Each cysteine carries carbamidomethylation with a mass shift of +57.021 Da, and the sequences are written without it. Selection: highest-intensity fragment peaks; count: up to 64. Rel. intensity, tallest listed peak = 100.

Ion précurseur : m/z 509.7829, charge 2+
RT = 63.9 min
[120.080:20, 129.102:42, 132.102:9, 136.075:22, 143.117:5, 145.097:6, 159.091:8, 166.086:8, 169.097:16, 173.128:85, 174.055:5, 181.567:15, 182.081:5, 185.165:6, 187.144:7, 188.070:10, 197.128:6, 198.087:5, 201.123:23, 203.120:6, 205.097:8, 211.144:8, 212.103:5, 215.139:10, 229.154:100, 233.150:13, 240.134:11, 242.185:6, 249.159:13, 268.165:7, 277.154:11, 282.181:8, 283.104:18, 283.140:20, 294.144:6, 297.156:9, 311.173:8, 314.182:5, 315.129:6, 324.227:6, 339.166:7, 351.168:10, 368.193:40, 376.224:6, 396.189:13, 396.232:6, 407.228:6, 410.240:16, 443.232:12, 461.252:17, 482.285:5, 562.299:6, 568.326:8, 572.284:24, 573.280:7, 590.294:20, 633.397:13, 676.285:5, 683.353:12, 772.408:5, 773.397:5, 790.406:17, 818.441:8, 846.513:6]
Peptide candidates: {"SLEGQKFPL": "80%", "anything else": "20%"}
Annotated peaks:
m/z 229.15: y2
m/z 173.13: a2
m/z 201.12: b2
m/z 120.08: imm F
m/z 790.41: b7
m/z 461.25: int. GQKF
m/z 132.10: y1
m/z 818.44: y7
m/z 211.14: y2-H2O
m/z 376.22: y3
m/z 315.13: int. EGQ
m/z 314.18: int. GQK

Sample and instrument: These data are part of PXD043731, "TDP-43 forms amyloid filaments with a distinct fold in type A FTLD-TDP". Sample: Homo sapiens. Proteolytic enzyme: chymotrypsin. The spectra come from Orbitrap Eclipse, and fragmentation was by HCD.